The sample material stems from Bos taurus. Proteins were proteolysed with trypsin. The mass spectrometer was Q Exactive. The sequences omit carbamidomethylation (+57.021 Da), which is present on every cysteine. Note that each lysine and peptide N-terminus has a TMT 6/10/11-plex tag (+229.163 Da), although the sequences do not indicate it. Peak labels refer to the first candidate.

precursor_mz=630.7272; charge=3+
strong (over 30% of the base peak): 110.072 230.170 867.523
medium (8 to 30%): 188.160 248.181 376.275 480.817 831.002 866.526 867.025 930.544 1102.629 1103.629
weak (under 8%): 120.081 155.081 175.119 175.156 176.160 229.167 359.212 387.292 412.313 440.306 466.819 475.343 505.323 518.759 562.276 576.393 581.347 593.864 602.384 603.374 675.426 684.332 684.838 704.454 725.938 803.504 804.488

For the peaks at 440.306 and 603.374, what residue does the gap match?
A difference of 163.068 is observed; it matches tyrosine (Y), residue mass 163.063.

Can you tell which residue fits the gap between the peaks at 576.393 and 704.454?
Delta = 128.061; match: glutamine (Q) (residue mass 128.059).

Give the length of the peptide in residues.
10 amino acid residues.

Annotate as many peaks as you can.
{"376.275": "y1", "475.343": "y2", "576.393": "y3", "704.454": "y4", "930.544": "y6", "725.938": "y8(2+)", "440.306": "b2", "603.374": "b3", "480.817": "b4(2+)", "593.864": "b6(2+)", "412.313": "a2", "230.170": "cleaved tag"}

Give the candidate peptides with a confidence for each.
PIYKPEQTVK
Confidence in the match: confident, 99%

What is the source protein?
Alpha-2-macroglobulin (A2M, Q7SIH1), residues 136 to 145.

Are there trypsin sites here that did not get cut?
Zero missed sites.